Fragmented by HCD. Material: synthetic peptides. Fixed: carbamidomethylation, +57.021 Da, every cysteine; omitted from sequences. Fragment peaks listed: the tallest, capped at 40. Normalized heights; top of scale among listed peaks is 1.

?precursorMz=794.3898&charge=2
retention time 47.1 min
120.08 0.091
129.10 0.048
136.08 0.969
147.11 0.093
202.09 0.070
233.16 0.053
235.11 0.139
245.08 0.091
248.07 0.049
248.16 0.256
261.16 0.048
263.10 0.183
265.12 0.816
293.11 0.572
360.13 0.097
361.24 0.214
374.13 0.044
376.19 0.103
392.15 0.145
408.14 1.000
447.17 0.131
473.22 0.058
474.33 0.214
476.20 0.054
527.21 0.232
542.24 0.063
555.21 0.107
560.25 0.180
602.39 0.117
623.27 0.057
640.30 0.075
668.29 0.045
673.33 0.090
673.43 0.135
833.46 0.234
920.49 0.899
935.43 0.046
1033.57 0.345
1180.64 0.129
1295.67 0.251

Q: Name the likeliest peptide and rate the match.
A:
- YEDFLSCAQLLTK	0.99

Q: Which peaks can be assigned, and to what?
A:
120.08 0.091 immonium F
129.10 0.048 y1-H2O
136.08 0.969 immonium Y
147.11 0.093 y1
202.09 0.070 ?
233.16 0.053 internal-FL-CO
235.11 0.139 internal-DF-CO
245.08 0.091 internal-ED
248.07 0.049 internal-SC
248.16 0.256 y2
261.16 0.048 internal-FL
263.10 0.183 internal-DF
265.12 0.816 a2
293.11 0.572 b2
360.13 0.097 internal-CAQ
361.24 0.214 y3
374.13 0.044 internal-EDF-H2O
376.19 0.103 internal-DFL
392.15 0.145 internal-EDF
408.14 1.000 b3
447.17 0.131 internal-SCAQ
473.22 0.058 internal-CAQL
474.33 0.214 y4
476.20 0.054 ?
527.21 0.232 a4
542.24 0.063 ?
555.21 0.107 b4
560.25 0.180 ?
602.39 0.117 y5
623.27 0.057 ?
640.30 0.075 a5
668.29 0.045 b5
673.33 0.090 ?
673.43 0.135 y6
833.46 0.234 y7
920.49 0.899 y8
935.43 0.046 ?
1033.57 0.345 y9
1180.64 0.129 y10
1295.67 0.251 y11

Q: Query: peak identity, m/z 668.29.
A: For m/z 668.29, the assignment is b5: the first 5 residues (YEDFL), charge 1+.

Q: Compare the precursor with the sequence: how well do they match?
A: The calculated value is m/z 794.3898, and the resulting error is 0.0 ppm.